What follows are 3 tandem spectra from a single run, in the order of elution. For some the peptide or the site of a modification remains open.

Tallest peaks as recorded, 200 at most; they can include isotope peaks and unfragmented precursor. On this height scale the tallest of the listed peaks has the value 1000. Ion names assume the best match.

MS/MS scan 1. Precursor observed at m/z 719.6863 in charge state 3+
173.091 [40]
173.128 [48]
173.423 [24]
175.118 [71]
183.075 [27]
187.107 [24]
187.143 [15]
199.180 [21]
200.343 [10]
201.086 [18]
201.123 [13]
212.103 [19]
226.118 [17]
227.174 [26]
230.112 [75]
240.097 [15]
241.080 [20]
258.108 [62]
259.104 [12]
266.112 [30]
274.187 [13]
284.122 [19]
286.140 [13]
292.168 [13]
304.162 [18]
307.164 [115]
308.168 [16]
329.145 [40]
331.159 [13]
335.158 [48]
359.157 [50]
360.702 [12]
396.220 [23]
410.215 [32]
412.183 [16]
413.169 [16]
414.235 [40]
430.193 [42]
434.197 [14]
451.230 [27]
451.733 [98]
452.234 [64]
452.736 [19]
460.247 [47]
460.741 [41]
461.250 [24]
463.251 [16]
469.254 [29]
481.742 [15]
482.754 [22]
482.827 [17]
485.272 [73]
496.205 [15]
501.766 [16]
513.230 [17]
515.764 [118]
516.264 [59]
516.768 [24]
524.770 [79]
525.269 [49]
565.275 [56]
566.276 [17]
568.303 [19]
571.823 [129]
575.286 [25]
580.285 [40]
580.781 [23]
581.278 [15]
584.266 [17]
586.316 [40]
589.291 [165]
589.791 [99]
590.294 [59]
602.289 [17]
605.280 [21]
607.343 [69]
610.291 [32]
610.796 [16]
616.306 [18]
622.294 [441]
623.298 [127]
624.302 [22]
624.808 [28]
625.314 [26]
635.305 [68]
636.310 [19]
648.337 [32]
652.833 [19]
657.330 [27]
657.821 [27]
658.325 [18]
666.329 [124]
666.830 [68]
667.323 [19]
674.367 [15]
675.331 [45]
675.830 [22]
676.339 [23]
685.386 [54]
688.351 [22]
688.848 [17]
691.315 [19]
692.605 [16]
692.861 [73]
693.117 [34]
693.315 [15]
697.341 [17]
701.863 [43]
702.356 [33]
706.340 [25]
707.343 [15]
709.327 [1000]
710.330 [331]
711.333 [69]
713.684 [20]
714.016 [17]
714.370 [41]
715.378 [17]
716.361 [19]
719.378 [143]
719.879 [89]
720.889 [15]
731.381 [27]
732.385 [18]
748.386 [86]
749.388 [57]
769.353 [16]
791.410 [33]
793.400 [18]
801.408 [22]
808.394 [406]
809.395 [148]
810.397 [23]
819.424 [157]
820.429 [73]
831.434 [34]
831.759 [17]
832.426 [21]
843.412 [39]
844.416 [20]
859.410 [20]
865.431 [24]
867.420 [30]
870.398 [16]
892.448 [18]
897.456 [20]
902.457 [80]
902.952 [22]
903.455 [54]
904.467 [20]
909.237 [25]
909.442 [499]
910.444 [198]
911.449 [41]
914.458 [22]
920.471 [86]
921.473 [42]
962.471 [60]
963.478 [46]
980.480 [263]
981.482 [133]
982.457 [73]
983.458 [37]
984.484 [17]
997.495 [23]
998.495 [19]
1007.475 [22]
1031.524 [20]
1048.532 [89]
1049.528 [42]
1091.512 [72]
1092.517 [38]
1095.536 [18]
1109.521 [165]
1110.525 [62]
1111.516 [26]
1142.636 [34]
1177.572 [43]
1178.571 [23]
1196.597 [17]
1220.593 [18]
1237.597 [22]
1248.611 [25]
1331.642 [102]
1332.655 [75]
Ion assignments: 175.12 = y1+, 304.16 = y2+, 451.23 = y3+, 226.12 = y3++, 565.28 = y4+, 622.29 = y5+, 709.33 = y6+, 808.39 = y7+, 909.44 = y8+, 980.48 = y9+, 1109.52 = y10+, 463.25 = b3+, 635.31 = b5+, 748.39 = b6+, 819.42 = b7+, 410.22 = b7++, 920.47 = b8+, 460.74 = b8++, 1048.53 = b9+, 524.77 = b9++, 1177.57 = b10+, 589.29 = b10++, 1248.61 = b11+, 624.81 = b11++, 675.33 = b12++, 691.32 = y6-H2O+, 962.47 = y9-H2O+, 481.74 = y9-H2O++, 1091.51 = y10-H2O+, 610.29 = y11-H2O++, 801.41 = b7-H2O+, 902.46 = b8-H2O+, 451.73 = b8-H2O++, 515.76 = b9-H2O++, 580.29 = b10-H2O++, 1331.64 = b12-H2O+, 666.33 = b12-H2O++, 713.68 = prec-H2O+++, 173.09 = int AT, 173.13 = int TV-CO, 183.08 = int EA-H2O, 187.11 = int VS, 201.09 = int EA, 201.12 = int TV, 212.10 = int TQ-H2O, 230.11 = int TQ, 240.10 = int QE-H2O, 258.11 = int QE, 259.10 = int SGN, 286.14 = int GDI, 329.15 = int QEA, 359.16 = int K(+58.01)GD, 414.24 = int IATQ, 430.19 = int ATQE, 452.23 = b8-H2O++ 13C, 452.74 = b8-H2O++ 13C2, 516.26 = b9-H2O++ 13C, 516.77 = b9-H2O++ 13C2, 525.27 = b9++ 13C, 566.28 = y4+ 13C, 589.79 = b10++ 13C, 590.29 = b10++ 13C2, 610.80 = y11-H2O++ 13C, 623.30 = y5+ 13C, 624.30 = y5+ 13C2, 625.31 = b11++ 13C, 636.31 = b5+ 13C, 666.83 = b12-H2O++ 13C, 675.83 = b12++ 13C, 710.33 = y6+ 13C, 711.33 = y6+ 13C2, 714.02 = prec-H2O+++ 13C, 749.39 = b6+ 13C, 809.40 = y7+ 13C, 810.40 = y7+ 13C2, 820.43 = b7+ 13C, 903.46 = b8-H2O+ 13C, 910.44 = y8+ 13C, 911.45 = y8+ 13C2, 921.47 = b8+ 13C, 963.48 = y9-H2O+ 13C, 981.48 = y9+ 13C, 1049.53 = b9+ 13C, 1092.52 = y10-H2O+ 13C, 1110.53 = y10+ 13C, 1178.57 = b10+ 13C, 1332.66 = b12-H2O+ 13C
Plausible peptides:
  IYK(+58.01)GDIATQEATVSGNFER: 50%
  something else: 50%

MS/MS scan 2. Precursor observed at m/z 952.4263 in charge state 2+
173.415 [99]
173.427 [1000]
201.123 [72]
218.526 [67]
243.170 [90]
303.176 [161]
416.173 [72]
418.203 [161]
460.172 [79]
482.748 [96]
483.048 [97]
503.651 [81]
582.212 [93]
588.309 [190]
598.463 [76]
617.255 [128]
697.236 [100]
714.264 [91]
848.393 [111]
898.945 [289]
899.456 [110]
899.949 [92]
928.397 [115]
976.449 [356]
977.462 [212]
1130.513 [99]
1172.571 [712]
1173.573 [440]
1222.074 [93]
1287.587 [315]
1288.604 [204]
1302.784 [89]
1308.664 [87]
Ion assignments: 303.18 = y3+, 418.20 = y4+, 588.31 = y6+, 848.39 = y8+, 976.45 = y10+, 1172.57 = y12+, 1287.59 = y13+, 617.26 = b6+, 928.40 = b9+, 714.26 = b7-H2O+, 416.17 = int DSNV, 1173.57 = y12+ 13C
Plausible peptides:
  SNDSNVDPVGAC[+58.0055]VGLN[+0.9840]GAR: 90%

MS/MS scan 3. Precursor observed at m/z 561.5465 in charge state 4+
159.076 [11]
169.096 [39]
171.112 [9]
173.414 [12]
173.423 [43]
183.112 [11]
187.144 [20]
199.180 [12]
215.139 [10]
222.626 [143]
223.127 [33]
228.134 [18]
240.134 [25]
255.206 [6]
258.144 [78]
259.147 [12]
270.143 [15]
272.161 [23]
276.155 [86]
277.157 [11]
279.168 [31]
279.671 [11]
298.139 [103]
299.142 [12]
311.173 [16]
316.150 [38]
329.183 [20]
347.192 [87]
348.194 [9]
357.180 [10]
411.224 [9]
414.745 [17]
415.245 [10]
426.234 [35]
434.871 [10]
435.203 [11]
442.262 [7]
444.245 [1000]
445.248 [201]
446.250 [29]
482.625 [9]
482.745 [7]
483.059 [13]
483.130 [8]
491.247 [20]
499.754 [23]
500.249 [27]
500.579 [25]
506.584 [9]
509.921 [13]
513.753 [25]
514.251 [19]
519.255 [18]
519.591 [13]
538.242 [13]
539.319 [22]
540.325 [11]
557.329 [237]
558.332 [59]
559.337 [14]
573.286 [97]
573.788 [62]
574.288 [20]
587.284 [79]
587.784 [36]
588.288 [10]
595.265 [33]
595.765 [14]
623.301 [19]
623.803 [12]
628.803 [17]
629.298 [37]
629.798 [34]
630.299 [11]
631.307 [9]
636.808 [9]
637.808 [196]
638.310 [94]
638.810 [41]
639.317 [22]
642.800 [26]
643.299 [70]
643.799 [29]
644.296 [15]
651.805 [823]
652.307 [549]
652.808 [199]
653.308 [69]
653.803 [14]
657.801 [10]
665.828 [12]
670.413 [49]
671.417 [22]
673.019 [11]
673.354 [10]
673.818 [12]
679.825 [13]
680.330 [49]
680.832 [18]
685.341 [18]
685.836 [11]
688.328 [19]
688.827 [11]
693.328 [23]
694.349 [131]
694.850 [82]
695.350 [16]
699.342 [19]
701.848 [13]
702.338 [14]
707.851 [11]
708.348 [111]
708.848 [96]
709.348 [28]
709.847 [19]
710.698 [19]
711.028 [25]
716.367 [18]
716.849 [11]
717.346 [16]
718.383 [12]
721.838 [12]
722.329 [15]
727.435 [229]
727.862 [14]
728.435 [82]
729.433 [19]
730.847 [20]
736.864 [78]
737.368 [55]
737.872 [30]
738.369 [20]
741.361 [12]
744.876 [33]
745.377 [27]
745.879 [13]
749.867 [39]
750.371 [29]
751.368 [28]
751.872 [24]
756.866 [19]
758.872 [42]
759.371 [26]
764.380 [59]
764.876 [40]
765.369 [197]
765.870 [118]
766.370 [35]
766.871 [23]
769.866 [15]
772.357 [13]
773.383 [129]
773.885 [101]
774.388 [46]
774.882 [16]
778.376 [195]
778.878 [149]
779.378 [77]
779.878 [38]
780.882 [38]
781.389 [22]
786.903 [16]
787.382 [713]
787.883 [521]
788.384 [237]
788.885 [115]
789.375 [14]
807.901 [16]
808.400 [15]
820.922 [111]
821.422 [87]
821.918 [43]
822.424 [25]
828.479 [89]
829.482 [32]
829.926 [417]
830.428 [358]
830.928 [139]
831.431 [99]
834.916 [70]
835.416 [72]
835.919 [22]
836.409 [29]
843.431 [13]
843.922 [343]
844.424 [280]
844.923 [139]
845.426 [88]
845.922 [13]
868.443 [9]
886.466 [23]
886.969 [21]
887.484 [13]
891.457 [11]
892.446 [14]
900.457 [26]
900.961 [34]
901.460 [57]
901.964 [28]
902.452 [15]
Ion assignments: 276.16 = y2+, 347.19 = y3+, 444.25 = y4+, 222.63 = y4++, 557.33 = y5+, 279.17 = y5++, 670.41 = y6+, 727.44 = y7+, 828.48 = y8+, 414.75 = y8++, 701.85 = y12++, 780.88 = y14++, 901.46 = y16++, 228.13 = b2+, 329.18 = b3+, 442.26 = b4+, 258.14 = y2-H2O+, 426.23 = y4-H2O+, 539.32 = y5-H2O+, 892.45 = y16-H2O++, 311.17 = b3-H2O+, 272.16 = int LTG, 298.14 = int PAE, 411.22 = int IPAE, 223.13 = y4++ 13C, 259.15 = y2-H2O+ 13C, 277.16 = y2+ 13C, 279.67 = y5++ 13C, 299.14 = int PAE 13C, 348.19 = y3+ 13C, 415.25 = y8++ 13C, 445.25 = y4+ 13C, 446.25 = y4+ 13C2, 540.33 = y5-H2O+ 13C, 558.33 = y5+ 13C, 559.34 = y5+ 13C2, 671.42 = y6+ 13C, 728.44 = y7+ 13C, 729.43 = y7+ 13C2, 781.39 = y14++ 13C, 829.48 = y8+ 13C, 901.96 = y16++ 13C
Plausible peptides:
  INTILQSAFFELTGIIPAEK plus a calcium ion in place of two protons (+37.947 Da), site not determined: 90%

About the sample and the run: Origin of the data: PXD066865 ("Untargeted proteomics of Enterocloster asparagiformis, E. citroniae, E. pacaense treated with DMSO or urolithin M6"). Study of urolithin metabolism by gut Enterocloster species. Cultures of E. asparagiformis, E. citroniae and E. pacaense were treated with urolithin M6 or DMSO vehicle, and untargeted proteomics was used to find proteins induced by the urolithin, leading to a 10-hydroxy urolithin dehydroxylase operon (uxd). Conditions of this sample: material: cell lysate; treatment: vehicle (DMSO); time: 4 h. Digest: trypsin. The peptides were measured on Orbitrap Fusion.